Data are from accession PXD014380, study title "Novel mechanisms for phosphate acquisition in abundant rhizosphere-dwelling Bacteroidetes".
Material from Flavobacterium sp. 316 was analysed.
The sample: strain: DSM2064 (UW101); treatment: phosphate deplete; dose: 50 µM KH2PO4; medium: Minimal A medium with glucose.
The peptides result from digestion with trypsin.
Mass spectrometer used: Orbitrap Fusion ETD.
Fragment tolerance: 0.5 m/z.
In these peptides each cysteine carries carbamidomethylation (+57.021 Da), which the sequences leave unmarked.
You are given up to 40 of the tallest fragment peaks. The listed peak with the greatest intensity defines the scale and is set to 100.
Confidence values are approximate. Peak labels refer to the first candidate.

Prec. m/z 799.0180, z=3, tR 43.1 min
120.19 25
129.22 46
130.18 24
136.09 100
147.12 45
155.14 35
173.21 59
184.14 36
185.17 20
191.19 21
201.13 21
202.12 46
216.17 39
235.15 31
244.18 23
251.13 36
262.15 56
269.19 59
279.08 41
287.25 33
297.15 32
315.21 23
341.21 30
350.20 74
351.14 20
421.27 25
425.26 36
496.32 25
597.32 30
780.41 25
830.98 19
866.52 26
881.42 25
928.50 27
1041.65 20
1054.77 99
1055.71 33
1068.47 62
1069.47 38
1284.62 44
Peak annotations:
120.19,F immonium
129.22,y1-H2O
136.09,Y immonium
147.12,y1
184.14,b3-H2O
202.12,b3
244.18,y2-H2O
262.15,y2
297.15,b4-H2O
315.21,b4
425.26,y3
496.32,y4
597.32,y5
780.41,y21(3+)
830.98,y14(2+)
866.52,y15(2+)
1284.62,y11
Rank 1: GGSIADYAFNDSDPEKMTAYDK
Match confidence: highly likely
Calculated mass: 2394.0322 Da | Matched intensity: 42% | From protein: GldK (pkn1_2, A0A1G5KD68) | Position in protein: 122-143 | Order not fixed by the main ion series: G2-S3, A5-Y7, F9-D11, S12-M17